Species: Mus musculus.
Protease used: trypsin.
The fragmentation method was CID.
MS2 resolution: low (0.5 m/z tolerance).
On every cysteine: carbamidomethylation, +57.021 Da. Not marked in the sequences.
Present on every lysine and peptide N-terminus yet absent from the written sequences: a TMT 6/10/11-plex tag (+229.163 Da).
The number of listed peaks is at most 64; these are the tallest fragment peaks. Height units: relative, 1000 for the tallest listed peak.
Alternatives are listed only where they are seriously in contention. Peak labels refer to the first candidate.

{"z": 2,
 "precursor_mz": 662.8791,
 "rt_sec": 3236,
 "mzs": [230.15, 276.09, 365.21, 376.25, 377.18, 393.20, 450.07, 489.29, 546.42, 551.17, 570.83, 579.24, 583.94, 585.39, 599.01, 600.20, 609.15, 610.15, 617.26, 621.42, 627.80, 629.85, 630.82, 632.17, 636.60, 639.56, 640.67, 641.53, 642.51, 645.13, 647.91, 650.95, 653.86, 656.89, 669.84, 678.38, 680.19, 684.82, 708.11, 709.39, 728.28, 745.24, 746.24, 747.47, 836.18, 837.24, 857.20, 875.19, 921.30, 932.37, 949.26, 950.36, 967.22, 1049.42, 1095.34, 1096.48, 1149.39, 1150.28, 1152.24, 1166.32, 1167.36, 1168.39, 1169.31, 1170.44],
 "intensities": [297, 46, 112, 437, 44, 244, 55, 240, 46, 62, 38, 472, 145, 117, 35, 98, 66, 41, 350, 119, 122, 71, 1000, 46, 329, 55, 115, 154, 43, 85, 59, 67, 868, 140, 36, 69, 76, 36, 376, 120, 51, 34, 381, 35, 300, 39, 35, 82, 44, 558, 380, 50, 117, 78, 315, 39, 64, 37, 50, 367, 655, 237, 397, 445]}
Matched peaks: y1+ +K 376.25 | y2+ +L 489.29 | y3+ +Q 617.26 | y4+ +E 746.24 | y5+ +E 875.19 | y6+ +G 932.37 | b1+ +Y 393.20 | b2+ +G 450.07 | b3+ +E 579.24 | b4+ +E 708.11 | b5+ +Q 836.18 | b6+ +L 949.26 | y3-NH3+ 600.20 | y4-H2O+ 728.28 | y5-H2O+ 857.20 | a1+ 365.21 | a3+ 551.17 | a4+ 680.19 | a6+ 921.30 | parent-H2O++ 653.86 | y1+ M+1 377.18 | b5+ M+1 837.24 | b6+ M+1 950.36
Rank 1: YGEEQLK (99%)
Mods: only the fixed ones; Formula: C54[13C]8H99N11[15N]2O18; Monoisotopic mass: 1323.7440 Da; Matched intensity: 46%; Bond coverage: 6 of 6; Order not fixed by the main ion series: none